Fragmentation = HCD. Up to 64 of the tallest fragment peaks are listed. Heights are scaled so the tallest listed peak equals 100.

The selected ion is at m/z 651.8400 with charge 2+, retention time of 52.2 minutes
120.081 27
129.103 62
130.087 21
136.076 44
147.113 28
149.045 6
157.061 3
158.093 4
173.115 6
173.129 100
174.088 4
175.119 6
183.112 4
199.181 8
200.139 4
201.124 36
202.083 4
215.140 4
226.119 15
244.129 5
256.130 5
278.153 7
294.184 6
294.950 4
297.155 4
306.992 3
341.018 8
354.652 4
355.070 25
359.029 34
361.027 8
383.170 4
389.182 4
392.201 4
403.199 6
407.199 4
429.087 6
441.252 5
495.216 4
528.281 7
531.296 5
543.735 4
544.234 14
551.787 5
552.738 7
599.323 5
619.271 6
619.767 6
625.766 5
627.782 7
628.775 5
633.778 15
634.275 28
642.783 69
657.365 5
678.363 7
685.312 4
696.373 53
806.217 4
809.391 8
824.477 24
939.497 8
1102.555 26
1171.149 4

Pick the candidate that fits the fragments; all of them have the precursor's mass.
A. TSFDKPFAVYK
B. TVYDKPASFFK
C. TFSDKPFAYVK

B
Matched ions (b and y): 1 for A, 11 for B and 1 for C.

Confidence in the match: 99%
Peaks accounted for: 147.113 is y1; 294.184 is y2; 441.252 is y3; 528.281 is y4; 599.323 is y5; 696.373 is y6; 824.477 is y7; 939.497 is y8; 1102.555 is y9; 551.787 is y9++; 201.124 is b2; 129.103 is y1-H2O; 130.087 is y1-NH3; 678.363 is y6-H2O; 183.112 is b2-H2O; 173.129 is a2; 244.129 is internal DK; 256.130 is internal PAS; 403.199 is internal PASF; 120.081 is Imm-F; 136.076 is Imm-Y